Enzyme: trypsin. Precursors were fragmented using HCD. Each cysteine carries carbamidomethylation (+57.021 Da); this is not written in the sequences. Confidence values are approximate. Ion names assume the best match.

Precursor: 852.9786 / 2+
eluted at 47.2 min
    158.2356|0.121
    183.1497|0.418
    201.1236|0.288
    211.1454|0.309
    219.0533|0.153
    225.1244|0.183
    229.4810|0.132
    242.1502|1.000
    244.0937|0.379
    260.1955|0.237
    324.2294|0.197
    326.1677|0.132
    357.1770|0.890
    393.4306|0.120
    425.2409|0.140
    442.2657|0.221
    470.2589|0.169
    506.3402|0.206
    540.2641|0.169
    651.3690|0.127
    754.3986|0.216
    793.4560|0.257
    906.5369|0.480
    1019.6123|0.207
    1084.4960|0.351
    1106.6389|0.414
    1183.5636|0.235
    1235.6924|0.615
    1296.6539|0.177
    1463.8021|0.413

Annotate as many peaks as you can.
[(260.1955, "y2 +LK"), (506.3402, "y4 +FV"), (793.4560, "y7 +SEA"), (906.5369, "y8 +L"), (1019.6123, "y9 +I"), (1106.6389, "y10 +S"), (1235.6924, "y11 +E"), (1463.8021, "y13 +DI"), (242.1502, "b2 +IQ"), (357.1770, "b3 +D"), (470.2589, "b4 +I"), (225.1244, "b2-17"), (442.2657, "a4"), (201.1236, "SI internal"), (244.0937, "QD internal")]

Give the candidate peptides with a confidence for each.
IQDIESILSEAFVLK
Conf.: firm, 99%

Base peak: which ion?
The ion observed at m/z 242.1502 is b2. It represents the first 2 residues (IQ), charge 1+.

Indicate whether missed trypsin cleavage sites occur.
None were missed.

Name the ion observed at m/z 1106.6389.
The ion y10 accounts for m/z 1106.6389: the last 10 residues (SILSEAFVLK), charge 1+.

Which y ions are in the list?
y2, y4, y7, y8, y9, y10, y11 and y13.